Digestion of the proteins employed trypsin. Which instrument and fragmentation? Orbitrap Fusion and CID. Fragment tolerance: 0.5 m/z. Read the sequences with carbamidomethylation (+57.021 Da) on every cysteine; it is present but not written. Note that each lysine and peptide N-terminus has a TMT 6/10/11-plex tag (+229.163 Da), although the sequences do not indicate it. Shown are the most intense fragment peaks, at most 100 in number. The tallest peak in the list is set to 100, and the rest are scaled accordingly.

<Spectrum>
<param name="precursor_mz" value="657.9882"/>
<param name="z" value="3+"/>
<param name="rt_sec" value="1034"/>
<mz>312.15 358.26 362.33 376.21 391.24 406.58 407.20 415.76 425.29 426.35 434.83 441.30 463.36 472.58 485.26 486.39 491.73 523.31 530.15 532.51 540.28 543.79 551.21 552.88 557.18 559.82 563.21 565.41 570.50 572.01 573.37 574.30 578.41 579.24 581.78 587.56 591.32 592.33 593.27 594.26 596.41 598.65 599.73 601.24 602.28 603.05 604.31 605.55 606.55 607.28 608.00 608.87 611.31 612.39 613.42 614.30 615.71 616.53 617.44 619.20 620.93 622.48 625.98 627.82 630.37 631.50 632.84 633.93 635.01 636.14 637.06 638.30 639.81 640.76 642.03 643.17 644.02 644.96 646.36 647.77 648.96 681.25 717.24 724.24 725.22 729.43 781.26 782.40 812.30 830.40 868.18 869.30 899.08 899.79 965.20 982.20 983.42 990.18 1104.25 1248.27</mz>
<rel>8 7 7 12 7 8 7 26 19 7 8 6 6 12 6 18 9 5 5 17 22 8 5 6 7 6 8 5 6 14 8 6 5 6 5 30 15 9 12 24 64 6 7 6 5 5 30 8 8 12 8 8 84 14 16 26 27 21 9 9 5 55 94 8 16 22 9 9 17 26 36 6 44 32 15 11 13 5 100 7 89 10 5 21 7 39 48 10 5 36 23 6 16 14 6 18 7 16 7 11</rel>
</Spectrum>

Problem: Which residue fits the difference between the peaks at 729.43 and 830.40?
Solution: Between the peaks lies a gap of 100.97, matching threonine (T), for which the residue mass is 101.05.

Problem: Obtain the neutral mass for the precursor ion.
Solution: 1970.943 Da, which is the difference m/z − 1.00728 multiplied by 3.

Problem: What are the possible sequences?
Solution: QQQDTCNSGIADIHR
Match confidence: 99%

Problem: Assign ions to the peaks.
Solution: 312.15 y2, 425.29 y3, 540.28 y4, 611.31 y5, 724.24 y6, 781.26 y7, 391.24 y7^2, 434.83 y8^2, 491.73 y9^2, 572.01 y10^2, 622.48 y11^2, 358.26 b1, 486.39 b2, 614.30 b3, 729.43 b4, 830.40 b5, 552.88 b7^2, 596.41 b8^2, 681.25 b10^2, 899.79 b14^2, 407.20 y3-18, 593.27 y5-18, 594.26 y5-17, 812.30 b5-18, 615.71 b9-18^2, 426.35 y3 isotope, 612.39 y5 isotope, 725.22 y6 isotope, 782.40 y7 isotope

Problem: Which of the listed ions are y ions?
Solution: y2, y3, y4, y5, y6, y7, y8, y9, y10 and y11.

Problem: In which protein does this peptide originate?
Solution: Protein TASOR (TASOR, Q9UK61), residues 756 to 770.

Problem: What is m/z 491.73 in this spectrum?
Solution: m/z 491.73 = y9^2; the last 9 residues (NSGIADIHR), charge 2+.

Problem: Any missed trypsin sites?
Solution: Zero missed sites.